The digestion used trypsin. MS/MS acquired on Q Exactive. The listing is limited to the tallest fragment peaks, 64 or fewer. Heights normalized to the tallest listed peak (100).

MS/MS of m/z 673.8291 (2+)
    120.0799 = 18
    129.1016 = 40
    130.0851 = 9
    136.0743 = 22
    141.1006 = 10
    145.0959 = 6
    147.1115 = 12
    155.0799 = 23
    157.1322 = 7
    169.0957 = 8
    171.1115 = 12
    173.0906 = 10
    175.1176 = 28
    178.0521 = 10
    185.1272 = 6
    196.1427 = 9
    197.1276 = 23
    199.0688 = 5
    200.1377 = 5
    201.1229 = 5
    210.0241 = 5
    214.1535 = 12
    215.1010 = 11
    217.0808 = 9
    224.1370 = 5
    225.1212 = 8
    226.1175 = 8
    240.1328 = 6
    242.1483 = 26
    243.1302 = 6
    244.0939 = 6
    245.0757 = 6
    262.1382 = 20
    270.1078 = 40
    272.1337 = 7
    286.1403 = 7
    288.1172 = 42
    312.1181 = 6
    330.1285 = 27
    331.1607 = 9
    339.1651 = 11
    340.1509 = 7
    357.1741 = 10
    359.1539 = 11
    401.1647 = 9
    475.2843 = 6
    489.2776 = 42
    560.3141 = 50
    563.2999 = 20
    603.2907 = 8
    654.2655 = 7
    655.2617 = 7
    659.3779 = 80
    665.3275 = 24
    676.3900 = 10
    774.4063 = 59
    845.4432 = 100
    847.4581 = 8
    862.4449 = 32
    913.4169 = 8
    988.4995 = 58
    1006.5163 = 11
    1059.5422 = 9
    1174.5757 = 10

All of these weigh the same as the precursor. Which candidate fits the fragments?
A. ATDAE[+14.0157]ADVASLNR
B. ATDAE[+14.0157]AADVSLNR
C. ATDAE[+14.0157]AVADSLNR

Candidate A, ATDAE[+14.0157]ADVASLNR. b and y ions matched: 12 for A, 10 for B and 10 for C.

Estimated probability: 90%
Fragment annotation: 175.1176 is y1+, 489.2776 is y4+, 560.3141 is y5+, 659.3779 is y6+, 774.4063 is y7+, 845.4432 is y8+, 988.4995 is y9+, 1059.5422 is y10+, 1174.5757 is y11+, 173.0906 is b2+, 288.1172 is b3+, 359.1539 is b4+, 272.1337 is y2-NH3+, 155.0799 is b2-H2O+, 270.1078 is b3-H2O+, 145.0959 is a2+, 331.1607 is a4+, 171.1115 is internal-VA, 199.0688 is internal-TD-H2O, 201.1229 is internal-SL, 215.1010 is internal-AE[+14.0157], 217.0808 is internal-TD, 286.1403 is internal-AE[+14.0157]A, 312.1181 is internal-DAE[+14.0157]-H2O, 330.1285 is internal-DAE[+14.0157], 357.1741 is internal-ADVA, 401.1647 is internal-DAE[+14.0157]A